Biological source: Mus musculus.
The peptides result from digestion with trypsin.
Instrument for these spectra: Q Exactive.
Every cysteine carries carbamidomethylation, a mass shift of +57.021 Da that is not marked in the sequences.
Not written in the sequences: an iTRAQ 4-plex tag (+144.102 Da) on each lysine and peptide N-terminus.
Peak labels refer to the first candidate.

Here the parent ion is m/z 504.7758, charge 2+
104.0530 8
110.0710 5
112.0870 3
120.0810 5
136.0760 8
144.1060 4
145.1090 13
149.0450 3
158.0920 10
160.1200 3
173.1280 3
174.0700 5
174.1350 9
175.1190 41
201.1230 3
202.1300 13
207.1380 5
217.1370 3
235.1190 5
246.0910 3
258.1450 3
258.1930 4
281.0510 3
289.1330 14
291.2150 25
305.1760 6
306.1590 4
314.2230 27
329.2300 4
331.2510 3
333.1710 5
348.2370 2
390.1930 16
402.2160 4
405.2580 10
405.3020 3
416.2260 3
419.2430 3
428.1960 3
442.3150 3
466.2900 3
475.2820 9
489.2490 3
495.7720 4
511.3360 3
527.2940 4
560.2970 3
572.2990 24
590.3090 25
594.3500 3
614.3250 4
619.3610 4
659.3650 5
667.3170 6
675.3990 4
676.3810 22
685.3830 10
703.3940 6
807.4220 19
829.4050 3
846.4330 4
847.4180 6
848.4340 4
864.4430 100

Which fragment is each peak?
imm M at 104.0530, imm R-NH3 at 112.0870, cleaved tag at 145.1090, y1-NH3 at 158.0920, internal-LS-CO at 173.1280, a1 at 174.1350, y1 at 175.1190, internal-LS at 201.1230, b1 at 202.1300, internal-GLS at 258.1450, y2-NH3 at 289.1330, a2 at 305.1760, y2 at 306.1590, b2 at 333.1710, b3 at 390.1930, y3-NH3 at 402.2160, y3 at 419.2430, y4-NH3 at 489.2490, parent-H2O^2 at 495.7720, b5-H2O at 572.2990, b5 at 590.3090, y5 at 619.3610, a6 at 675.3990, y6 at 676.3810, b6-H2O at 685.3830, b6 at 703.3940, y7 at 807.4220

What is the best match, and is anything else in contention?
GMGLSLMR
Probability correct: 0.99

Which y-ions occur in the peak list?
y1, y2, y3, y5, y6 and y7.

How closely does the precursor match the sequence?
Using the theoretical m/z of 504.7762, one obtains an error of -0.7 ppm.